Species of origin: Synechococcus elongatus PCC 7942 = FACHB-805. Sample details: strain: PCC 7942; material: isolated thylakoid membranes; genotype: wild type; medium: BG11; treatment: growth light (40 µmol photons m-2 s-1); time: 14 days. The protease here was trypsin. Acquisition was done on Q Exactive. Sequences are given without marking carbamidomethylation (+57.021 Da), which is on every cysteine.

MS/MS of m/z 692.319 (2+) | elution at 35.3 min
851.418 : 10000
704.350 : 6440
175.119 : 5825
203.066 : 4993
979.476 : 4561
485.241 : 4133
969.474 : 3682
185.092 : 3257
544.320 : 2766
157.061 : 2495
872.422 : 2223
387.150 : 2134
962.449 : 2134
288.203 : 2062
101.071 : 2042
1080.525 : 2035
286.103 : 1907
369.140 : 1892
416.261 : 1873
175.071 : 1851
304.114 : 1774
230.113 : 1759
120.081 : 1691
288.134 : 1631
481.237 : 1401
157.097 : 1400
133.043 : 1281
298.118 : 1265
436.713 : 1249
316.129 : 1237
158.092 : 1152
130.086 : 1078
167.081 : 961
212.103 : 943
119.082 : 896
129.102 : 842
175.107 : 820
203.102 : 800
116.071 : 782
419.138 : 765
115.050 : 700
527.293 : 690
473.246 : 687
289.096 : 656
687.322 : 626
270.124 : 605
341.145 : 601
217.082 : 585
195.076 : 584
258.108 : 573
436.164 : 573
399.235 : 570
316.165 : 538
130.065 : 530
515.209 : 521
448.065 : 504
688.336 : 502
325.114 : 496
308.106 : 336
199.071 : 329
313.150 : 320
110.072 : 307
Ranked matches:
- SDTTQFCQQLR | confident
Modified residues: only the fixed ones
Formula: C56H90N18O21S
Explained intensity: 66%
Backbone bonds with an ion: 9 of 10
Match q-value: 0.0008
Residues the ladder does not order: S1-D2
Assigned peaks:
ion	m/z
y_6	851.418
y_5	704.350
y_1	175.119
b_2	203.066
y_7	979.476
TT-H2O internal	185.092
y_4	544.320
b_4-H2O	387.150
y_7-NH3	962.449
y_2	288.203
immonium Q	101.071
y_8	1080.525
b_3-H2O	286.103
y_3	416.261
a_2	175.071
b_3	304.114
TQ internal	230.113
immonium F	120.081
immonium C(cam)	133.043
y_1-NH3	158.092
TQ-H2O internal	212.103
TT-CO internal	175.107
TT internal	203.102
y_4-NH3	527.293
CQ internal	289.096
y_5-NH3	687.322
DT internal	217.082
QFC internal	436.164
y_3-NH3	399.235
b_5-H2O	515.209
FC internal	308.106
DT-H2O internal	199.071